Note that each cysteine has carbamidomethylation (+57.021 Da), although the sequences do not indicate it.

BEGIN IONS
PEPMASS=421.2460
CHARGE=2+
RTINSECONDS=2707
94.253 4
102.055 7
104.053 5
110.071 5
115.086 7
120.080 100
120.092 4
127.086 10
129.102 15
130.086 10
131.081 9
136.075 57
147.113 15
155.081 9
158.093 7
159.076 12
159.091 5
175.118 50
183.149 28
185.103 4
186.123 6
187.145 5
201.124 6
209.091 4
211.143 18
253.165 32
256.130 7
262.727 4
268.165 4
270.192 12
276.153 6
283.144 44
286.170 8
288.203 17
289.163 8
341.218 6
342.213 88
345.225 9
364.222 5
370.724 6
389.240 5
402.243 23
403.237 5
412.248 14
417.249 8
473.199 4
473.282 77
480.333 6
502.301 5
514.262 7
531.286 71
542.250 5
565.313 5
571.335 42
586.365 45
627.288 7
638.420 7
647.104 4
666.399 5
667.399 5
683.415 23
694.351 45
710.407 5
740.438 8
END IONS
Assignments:
175.118,y1
288.203,y2
345.225,y3
473.282,y4
586.365,y5
155.081,b2
256.130,b3
158.093,y1-NH3
270.192,y2-H2O
127.086,a2
412.248,precursor-H2O++
Putative peptide: GPTIQGLR
Reliability: 99%
Formula: C36H64N12O11 | Calculated mass: 840.4818 Da | Mass error: -5.1 ppm | Explained intensity: 23% | Backbone bonds with an ion: 6 of 7 | Protein match: Chaperonin containing TCP1 subunit 8-like 1 (Cct8l2, G3HB52) | Protein positions: 394-401 | Taxon: Cricetulus griseus | Neutral mass: 840.477 Da

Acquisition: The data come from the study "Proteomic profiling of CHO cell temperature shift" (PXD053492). Derived from Cricetulus griseus. Conditions of this sample: strain: CHO-K1 (monoclonal antibody producing); material: cells; medium: SFM-II; treatment: temperature shift to 31 °C. For digestion, trypsin was used. The peptide ions were fragmented by HCD; the mass spectrometer was Orbitrap Eclipse.